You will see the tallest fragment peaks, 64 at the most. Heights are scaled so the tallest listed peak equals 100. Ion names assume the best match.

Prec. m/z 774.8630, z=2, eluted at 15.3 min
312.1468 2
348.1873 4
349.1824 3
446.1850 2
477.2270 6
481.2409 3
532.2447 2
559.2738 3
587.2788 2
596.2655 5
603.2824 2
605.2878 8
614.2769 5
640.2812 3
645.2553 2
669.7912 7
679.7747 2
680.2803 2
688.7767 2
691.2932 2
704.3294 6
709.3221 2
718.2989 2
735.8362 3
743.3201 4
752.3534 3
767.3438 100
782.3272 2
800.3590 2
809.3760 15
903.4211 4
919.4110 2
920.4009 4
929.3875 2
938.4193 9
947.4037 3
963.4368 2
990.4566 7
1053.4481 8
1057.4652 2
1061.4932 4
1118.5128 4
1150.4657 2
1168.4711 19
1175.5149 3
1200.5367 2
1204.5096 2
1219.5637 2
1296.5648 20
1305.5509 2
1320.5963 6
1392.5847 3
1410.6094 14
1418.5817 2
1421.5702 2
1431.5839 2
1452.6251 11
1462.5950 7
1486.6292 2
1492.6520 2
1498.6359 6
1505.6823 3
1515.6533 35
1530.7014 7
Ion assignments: y9 990.4566, y6 704.3294, y10 1061.4932, y11 1118.5128, y8 903.4211, b6 559.2738, y12 1219.5637, y4 532.2447, y5 603.2824, y14-18^2 709.3221
Rank 1: IDTTGASQATANQDR
Confidence: fairly confident
Formula: C60H101N21O27 | Precursor error: -4.0 ppm | Share of listed intensity explained: 9% | Precursor neutral mass: 1547.711 Da | Order not shown by the fragments: I1-T3, Q8-A9, N12-R15

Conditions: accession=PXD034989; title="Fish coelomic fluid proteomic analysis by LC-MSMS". Digestion of the proteins employed trypsin. Acquisition instrument: timsTOF Pro.